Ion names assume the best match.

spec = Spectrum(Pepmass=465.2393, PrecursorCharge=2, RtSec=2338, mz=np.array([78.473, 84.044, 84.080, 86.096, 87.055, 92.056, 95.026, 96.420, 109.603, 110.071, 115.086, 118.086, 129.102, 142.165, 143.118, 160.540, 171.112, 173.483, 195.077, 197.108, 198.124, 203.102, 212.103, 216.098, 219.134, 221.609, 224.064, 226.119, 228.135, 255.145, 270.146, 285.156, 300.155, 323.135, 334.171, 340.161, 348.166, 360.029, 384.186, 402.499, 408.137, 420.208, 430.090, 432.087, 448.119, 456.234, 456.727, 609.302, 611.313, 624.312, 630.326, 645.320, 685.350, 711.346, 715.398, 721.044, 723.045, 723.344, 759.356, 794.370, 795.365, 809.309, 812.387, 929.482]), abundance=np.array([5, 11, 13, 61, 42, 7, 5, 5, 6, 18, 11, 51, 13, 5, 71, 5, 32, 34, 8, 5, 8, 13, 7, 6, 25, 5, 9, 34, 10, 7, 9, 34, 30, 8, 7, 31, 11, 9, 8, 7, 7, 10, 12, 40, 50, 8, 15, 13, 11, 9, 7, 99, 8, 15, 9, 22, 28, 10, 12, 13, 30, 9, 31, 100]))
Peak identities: 118.086 is y1 +V, 219.134 is y2 +T, 420.208 is y4 +NS, 645.320 is y6 +PQ, 759.356 is y7 +N, 171.112 is b2 +GL, 285.156 is b3 +N, 624.312 is b6 +PQN, 711.346 is b7 +S, 812.387 is b8 +T, 794.370 is b8-H2O, 795.365 is b8-NH3, 143.118 is a2, 456.234 is p-H2O++, 456.727 is p-NH3++, 198.124 is int PQ-CO, 212.103 is int NP, 226.119 is int PQ, 228.135 is int LN, 340.161 is int NPQ, 84.044 is imm(Q-NH3), 86.096 is imm(L/I), 87.055 is imm(N)
Match: GLNPQNSTV [firm]
Modifications: none; Calculated mass: 928.4614 Da; Error: +2.8 ppm; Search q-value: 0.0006; Source protein: Nuclear receptor coactivator 6 (NCOA6, Q14686); Neutral mass: 928.464 Da; Order not fixed by the main ion series: G1-L2, P4-Q5

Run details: The sample was taken from Homo sapiens. The sample: run type: fraction series; strain: SK-N-MC expressing HLA-A*02:01; material: cells; health: Ewing sarcoma; treatment: untreated; extract: HLA class I peptides (bb7.2 immunoprecipitation); fraction: 10. Sample preparation did not include digestion with a protease. The instrument in this experiment was Orbitrap Fusion.